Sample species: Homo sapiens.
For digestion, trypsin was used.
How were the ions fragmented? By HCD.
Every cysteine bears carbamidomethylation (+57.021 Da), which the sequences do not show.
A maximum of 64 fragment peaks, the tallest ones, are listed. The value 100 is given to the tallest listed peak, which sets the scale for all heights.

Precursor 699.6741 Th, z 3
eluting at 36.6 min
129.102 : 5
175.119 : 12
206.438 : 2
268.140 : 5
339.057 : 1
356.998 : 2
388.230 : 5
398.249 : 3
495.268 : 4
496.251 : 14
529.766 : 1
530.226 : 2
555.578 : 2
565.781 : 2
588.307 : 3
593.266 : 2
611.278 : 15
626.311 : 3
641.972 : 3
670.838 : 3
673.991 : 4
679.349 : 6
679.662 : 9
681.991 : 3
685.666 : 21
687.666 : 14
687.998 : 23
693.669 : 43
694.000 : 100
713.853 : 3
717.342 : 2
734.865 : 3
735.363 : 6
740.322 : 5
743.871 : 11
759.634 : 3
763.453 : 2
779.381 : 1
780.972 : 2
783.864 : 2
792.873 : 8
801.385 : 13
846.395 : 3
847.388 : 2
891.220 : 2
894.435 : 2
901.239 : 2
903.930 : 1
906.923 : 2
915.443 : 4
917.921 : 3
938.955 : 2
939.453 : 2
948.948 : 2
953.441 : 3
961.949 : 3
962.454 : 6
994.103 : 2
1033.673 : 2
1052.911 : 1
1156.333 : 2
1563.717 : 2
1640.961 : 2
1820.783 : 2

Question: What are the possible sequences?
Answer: (-17.03)-QRLDDEARQREEAEAAAR
Chance of being right: 99%

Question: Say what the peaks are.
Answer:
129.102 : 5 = unknown
175.119 : 12 = y1
206.438 : 2 = unknown
268.140 : 5 = b2
339.057 : 1 = unknown
356.998 : 2 = unknown
388.230 : 5 = y4
398.249 : 3 = unknown
495.268 : 4 = unknown
496.251 : 14 = b4
529.766 : 1 = unknown
530.226 : 2 = unknown
555.578 : 2 = unknown
565.781 : 2 = y10^2
588.307 : 3 = y6
593.266 : 2 = b5-18
611.278 : 15 = b5
626.311 : 3 = b10^2
641.972 : 3 = unknown
670.838 : 3 = y12-17^2
673.991 : 4 = unknown
679.349 : 6 = y12^2
679.662 : 9 = unknown
681.991 : 3 = unknown
685.666 : 21 = unknown
687.666 : 14 = unknown
687.998 : 23 = unknown
693.669 : 43 = p-18^3
694.000 : 100 = p-17^3
713.853 : 3 = unknown
717.342 : 2 = unknown
734.865 : 3 = y13-18^2
735.363 : 6 = y13-17^2
740.322 : 5 = b6
743.871 : 11 = y13^2
759.634 : 3 = unknown
763.453 : 2 = unknown
779.381 : 1 = unknown
780.972 : 2 = unknown
783.864 : 2 = unknown
792.873 : 8 = y14-17^2
801.385 : 13 = y14^2
846.395 : 3 = y8
847.388 : 2 = unknown
891.220 : 2 = unknown
894.435 : 2 = unknown
901.239 : 2 = unknown
903.930 : 1 = unknown
906.923 : 2 = y16-17^2
915.443 : 4 = y16^2
917.921 : 3 = b16-17^2
938.955 : 2 = unknown
939.453 : 2 = unknown
948.948 : 2 = unknown
953.441 : 3 = b17-17^2
961.949 : 3 = b17^2
962.454 : 6 = b17^2+i
994.103 : 2 = unknown
1033.673 : 2 = unknown
1052.911 : 1 = unknown
1156.333 : 2 = unknown
1563.717 : 2 = b13-17
1640.961 : 2 = unknown
1820.783 : 2 = unknown